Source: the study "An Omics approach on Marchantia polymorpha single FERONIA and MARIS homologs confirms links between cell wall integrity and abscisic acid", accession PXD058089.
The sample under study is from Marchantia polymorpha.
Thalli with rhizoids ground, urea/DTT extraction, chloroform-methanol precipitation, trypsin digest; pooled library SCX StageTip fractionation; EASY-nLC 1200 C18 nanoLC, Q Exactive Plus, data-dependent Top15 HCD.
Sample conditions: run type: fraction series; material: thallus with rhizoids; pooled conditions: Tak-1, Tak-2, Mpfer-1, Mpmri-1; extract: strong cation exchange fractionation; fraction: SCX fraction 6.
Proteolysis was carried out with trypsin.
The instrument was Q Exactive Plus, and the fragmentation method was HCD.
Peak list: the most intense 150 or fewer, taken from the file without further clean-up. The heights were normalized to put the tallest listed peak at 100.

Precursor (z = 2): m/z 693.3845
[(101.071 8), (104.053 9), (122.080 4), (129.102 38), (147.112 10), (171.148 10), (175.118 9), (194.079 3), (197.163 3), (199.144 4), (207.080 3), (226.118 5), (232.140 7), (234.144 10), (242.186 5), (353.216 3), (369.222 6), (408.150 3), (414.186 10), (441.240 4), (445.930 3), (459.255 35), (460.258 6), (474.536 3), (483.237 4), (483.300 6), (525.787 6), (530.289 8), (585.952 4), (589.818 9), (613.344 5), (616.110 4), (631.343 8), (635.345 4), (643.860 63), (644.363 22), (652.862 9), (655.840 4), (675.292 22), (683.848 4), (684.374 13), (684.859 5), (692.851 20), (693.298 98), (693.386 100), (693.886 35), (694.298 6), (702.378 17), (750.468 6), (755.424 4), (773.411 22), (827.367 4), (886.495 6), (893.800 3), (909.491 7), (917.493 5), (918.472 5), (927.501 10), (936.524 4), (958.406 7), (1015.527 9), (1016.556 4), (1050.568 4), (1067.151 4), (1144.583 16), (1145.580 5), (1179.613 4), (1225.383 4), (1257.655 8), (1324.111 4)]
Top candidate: KLEELAATAPQSK
Confidence in the match: 99%
Elemental formula: C60H104N16O21
Calculated mass: 1384.7562 Da
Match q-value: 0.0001
Organism: Marchantia polymorpha
Precursor neutral mass: 1384.754 Da
Stretches of unproven order: P10-Q11
Peak identities:
101.071	immonium Q
129.102	y1-18
147.112	y1
234.144	y2
242.186	b2
353.216	b3-18
441.240	y4-18
459.255	y4
460.258	y4 M+1
483.237	b4-17
530.289	y5
613.344	b5
631.343	y6
684.374	p-18^2
684.859	p-17^2
693.386	p^2
693.886	p^2 M+1
702.378	y7
755.424	b7
773.411	y8
886.495	y9
909.491	b9-18
927.501	b9
1015.527	y10
1144.583	y11
1145.580	y11 M+1
1257.655	y12